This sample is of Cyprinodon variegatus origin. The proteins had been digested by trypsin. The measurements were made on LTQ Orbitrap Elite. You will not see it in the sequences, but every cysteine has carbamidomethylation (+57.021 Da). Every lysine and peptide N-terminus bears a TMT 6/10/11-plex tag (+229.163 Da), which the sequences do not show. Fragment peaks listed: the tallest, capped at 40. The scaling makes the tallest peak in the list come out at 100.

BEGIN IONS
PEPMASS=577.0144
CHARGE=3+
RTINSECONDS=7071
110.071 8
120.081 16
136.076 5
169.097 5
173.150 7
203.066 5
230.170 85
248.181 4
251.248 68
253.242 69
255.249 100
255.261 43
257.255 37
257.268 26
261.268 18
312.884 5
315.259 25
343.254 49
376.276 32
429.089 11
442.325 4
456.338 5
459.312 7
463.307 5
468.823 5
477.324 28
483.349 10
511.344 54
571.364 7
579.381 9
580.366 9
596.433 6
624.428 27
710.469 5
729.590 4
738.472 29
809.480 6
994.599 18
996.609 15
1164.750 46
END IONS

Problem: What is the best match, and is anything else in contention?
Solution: IPAINVNDSVTK
Match probability: 0.99
Runners-up: none

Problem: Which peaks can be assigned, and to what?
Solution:
  230.17 intact tag
  315.26 a1
  343.25 b1
  376.28 y1
  459.31 y2-H2O
  477.32 y2
  483.35 a3
  511.34 b3
  596.43 a4
  624.43 b4
  738.47 b5

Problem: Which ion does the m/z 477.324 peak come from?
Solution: The ion y2 gives the peak at m/z 477.324; it corresponds to the last 2 residues (TK), charge 1+.

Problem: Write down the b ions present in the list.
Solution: b1, b3, b4 and b5.